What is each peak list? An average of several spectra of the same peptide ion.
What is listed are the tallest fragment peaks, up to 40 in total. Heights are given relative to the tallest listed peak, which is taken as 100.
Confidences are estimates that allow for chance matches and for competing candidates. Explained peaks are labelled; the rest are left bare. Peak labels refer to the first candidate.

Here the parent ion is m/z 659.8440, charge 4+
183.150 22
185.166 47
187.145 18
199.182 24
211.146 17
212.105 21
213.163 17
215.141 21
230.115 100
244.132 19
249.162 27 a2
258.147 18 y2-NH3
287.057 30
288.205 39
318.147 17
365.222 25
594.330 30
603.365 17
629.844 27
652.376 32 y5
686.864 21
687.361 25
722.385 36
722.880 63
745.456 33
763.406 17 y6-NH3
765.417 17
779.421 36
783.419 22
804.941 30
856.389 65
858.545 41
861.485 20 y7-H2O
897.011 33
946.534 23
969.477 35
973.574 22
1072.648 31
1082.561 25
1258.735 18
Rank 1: IYDQMLRPEWPALGSVQYTIQK (prob. 60%)

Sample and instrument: In terms of species, the sample is from Escherichia coli. Acquired with HCD fragmentation.